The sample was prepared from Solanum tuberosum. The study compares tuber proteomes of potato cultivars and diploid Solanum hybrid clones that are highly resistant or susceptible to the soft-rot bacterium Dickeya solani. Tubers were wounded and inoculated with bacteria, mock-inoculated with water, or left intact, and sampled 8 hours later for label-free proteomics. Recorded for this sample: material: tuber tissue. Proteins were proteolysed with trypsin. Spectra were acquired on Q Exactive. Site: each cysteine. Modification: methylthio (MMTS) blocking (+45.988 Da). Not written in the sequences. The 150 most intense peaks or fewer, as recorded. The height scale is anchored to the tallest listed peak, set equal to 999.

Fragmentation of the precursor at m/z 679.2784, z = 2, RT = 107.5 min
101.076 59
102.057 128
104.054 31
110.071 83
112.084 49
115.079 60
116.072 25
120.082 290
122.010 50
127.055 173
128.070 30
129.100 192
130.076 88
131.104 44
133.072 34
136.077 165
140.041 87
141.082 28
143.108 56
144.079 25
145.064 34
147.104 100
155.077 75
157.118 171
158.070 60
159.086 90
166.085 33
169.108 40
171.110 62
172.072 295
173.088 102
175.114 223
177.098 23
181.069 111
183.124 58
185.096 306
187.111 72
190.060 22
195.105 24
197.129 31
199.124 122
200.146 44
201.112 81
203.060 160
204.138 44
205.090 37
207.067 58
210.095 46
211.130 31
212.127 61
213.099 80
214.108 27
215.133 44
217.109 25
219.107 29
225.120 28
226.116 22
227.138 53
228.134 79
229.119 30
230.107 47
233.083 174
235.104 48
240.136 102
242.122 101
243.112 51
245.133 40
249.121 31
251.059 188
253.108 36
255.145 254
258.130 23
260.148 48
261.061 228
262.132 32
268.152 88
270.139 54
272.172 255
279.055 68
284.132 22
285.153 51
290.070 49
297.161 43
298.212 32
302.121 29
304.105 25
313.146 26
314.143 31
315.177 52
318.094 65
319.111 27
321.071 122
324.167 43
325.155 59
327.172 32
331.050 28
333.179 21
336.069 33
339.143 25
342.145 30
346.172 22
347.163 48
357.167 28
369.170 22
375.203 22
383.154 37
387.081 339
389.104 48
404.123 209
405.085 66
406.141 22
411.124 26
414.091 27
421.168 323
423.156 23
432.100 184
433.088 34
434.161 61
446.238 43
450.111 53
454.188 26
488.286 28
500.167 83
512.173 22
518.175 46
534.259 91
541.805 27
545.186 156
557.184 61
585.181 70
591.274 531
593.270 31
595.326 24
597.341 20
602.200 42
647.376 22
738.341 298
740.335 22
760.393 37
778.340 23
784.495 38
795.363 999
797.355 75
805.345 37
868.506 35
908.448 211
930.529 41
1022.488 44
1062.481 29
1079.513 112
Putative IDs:
#1 ECGNLGFGICPR, 99%
Modified residues: only the fixed ones
Chemical formula: C55H88N16O16S4
Monoisotopic mass: 1356.5447 Da
Backbone bonds with an ion: 8 of 11
Residues whose order the peaks leave open: E1-C2, G8-I9, P11-R12
Explained peaks: a1 (102.057), imm F (120.082), y2-NH3 (255.145), y2 (272.172), CGN internal (321.071), b3 (336.069), LGFG internal (375.203), y3 (421.168), b4-H2O (432.100), b4-NH3 (433.088), b4 (450.111), b5-H2O (545.186), y5 (591.274), b6-H2O (602.200), y6 (738.341), y7-NH3 (778.340), y7 (795.363), y8 (908.448), y9 (1022.488), y10-NH3 (1062.481), y10 (1079.513)